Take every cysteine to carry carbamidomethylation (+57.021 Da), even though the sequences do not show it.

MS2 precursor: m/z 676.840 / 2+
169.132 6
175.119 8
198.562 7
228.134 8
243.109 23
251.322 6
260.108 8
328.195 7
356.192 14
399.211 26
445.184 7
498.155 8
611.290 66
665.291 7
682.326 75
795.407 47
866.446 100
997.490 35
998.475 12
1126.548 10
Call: INQMAIAPDSHR
ID confidence: 99%
Matched intensity: 88%
Bond coverage: 8 of 11
Precursor neutral mass: 1351.665 Da
Stretches of unproven order: I1-N2, P8-D9, S10-H11
Fragment annotation: 175.12 y1+, 399.21 y3+, 611.29 y5+, 682.33 y6+, 795.41 y7+, 866.45 y8+, 997.49 y9+, 228.13 b2+, 356.19 b3+, 328.20 a3+, 243.11 internal NQ, 260.11 internal QM, 445.18 internal NQMA

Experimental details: The study covers Spodoptera frugiperda and Trichoplusia ni. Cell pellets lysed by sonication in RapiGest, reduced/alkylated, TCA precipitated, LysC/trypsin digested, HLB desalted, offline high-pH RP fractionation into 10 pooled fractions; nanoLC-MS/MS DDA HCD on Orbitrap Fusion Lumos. Sample details: strain: High Five; material: cells; extract: tryptic peptides, high pH reversed-phase prefractionated; method: MaxQuant Andromeda peak list, HCD FTMS. Peptides were produced with trypsin as the protease. These are deconvoluted peaks, so an ion of higher charge, the precursor included, can appear at its 1+ m/z.